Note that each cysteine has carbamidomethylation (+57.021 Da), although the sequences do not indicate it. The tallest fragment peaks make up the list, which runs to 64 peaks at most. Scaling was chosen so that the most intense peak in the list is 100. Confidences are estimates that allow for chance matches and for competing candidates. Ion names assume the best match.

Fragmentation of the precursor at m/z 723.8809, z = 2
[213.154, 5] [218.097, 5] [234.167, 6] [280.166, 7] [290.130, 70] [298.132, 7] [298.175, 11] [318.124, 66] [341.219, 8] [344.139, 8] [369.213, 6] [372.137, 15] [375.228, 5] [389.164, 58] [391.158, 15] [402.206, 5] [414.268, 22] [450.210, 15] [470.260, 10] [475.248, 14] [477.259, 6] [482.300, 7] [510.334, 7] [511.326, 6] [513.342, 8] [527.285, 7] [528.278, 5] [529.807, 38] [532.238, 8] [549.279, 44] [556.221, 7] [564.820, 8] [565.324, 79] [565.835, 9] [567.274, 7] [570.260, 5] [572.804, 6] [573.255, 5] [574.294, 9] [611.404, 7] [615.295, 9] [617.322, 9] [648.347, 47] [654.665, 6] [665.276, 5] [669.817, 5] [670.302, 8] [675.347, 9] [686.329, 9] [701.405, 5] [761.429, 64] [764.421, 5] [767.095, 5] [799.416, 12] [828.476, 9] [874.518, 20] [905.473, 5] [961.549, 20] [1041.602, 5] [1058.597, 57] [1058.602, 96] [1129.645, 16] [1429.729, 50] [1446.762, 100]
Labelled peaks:
450.210,y4
549.279,y5 +V
648.347,y6 +V
761.429,y7 +L
874.518,y8 +I
961.549,y9 +S
1058.602,y10 +P
529.807,y10^2+
1129.645,y11 +A
565.324,y11^2+
318.124,b2 +WM
389.164,b3 +A
573.255,b5 +PS
686.329,b6 +I
799.416,b7 +L
290.130,a2
1446.762,precursor
280.166,internal PSI-H2O
298.175,internal PSI
369.213,internal APSI
Top hit: WMAPSILVVSGMR
ID confidence: 99%
Modifications: none
Chemical formula: C65H107N17O16S2
Calculated monoisotopic mass: 1445.7523 Da
Error: -3.5 ppm
Intensity explained: 65%
Cleavages seen: 8 of 12
Protein match: Restriction of telomere capping protein 5 (RTC5, Q12108)
Position in protein: 335-347
Organism: Saccharomyces cerevisiae
Measured neutral mass: 1445.747 Da
Order taken from the database: W1-M2, S10-R13

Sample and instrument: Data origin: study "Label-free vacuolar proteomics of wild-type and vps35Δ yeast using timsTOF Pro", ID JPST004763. The sample originates from Saccharomyces cerevisiae. Vacuoles were isolated from wild-type and vps35 deletion Saccharomyces cerevisiae grown to stationary phase and analysed by label-free proteomics. The aim was to identify retromer cargoes that accumulate in vacuoles when the retromer subunit Vps35 is missing. The sample: strain: BY4741; material: isolated vacuoles; genotype: vps35 deletion; time: stationary phase. Proteolytic enzyme: trypsin. Note that the instrument was timsTOF Pro.